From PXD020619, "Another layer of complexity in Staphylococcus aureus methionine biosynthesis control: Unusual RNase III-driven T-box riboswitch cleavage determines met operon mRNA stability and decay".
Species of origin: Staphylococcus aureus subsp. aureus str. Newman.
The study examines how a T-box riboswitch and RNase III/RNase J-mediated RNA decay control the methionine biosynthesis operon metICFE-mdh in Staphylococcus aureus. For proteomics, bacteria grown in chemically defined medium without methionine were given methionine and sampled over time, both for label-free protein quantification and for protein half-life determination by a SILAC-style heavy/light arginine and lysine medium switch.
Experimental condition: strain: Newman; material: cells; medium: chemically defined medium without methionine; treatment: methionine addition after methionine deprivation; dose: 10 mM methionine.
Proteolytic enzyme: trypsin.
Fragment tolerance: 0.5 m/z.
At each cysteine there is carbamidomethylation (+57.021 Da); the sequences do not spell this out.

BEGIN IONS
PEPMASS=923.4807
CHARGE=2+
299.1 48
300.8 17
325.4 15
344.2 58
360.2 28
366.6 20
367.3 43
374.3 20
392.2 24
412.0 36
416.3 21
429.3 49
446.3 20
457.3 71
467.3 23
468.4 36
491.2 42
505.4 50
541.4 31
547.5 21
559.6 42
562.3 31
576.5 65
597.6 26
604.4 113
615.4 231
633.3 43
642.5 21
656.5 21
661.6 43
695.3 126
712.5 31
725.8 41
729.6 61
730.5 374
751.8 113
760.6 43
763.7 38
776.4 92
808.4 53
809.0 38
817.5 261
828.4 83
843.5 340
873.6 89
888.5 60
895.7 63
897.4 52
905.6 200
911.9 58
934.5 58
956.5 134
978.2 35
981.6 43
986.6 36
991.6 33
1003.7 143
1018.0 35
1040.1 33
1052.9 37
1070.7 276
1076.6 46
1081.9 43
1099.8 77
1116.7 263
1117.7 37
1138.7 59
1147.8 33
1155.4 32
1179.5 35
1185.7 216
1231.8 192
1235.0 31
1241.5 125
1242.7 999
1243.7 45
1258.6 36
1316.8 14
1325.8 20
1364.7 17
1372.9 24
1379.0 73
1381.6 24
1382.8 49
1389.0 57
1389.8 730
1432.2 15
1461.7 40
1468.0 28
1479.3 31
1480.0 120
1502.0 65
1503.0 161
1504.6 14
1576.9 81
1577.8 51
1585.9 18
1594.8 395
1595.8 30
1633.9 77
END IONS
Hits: {"LVMLFGDNLLDFTDPK(+8)": 0.99}
Mods: a heavy SILAC label on K16
Elemental formula: C79[13C]6H132N16[15N]2O25S
Share of listed intensity explained: 71%
Cleavages seen: 13 of 15
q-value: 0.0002
Protein match: 5'-nucleotidase, lipoprotein e(P4) family protein (NWMN_0249, A0A0H3K5Z1)
Precursor neutral mass: 1844.947 Da
Fragment ions:
| m/z | ion |
|---|---|
| 344.2 | b3 |
| 367.3 | y3 |
| 429.3 | a4 |
| 457.3 | b4 |
| 468.4 | y4 |
| 576.5 | a5 |
| 604.4 | b5 |
| 615.4 | y5 |
| 661.6 | b6 |
| 695.3 | y12^2 |
| 712.5 | y6-H2O |
| 730.5 | y6 |
| 751.8 | y13^2 |
| 776.4 | b7 |
| 817.5 | y14^2 |
| 843.5 | y7 |
| 873.6 | b8-NH3 |
| 956.5 | y8 |
| 986.6 | b9-NH3 |
| 1003.7 | b9 |
| 1070.7 | y9 |
| 1099.8 | b10-NH3 |
| 1116.7 | b10 |
| 1117.7 | b10+i |
| 1185.7 | y10 |
| 1231.8 | b11 |
| 1242.7 | y11 |
| 1243.7 | y11+i |
| 1379.0 | b12 |
| 1389.8 | y12 |
| 1461.7 | b13-H2O |
| 1480.0 | b13 |
| 1503.0 | y13 |
| 1576.9 | b14-H2O |
| 1594.8 | b14 |
| 1595.8 | b14+i |
| 1633.9 | y14 |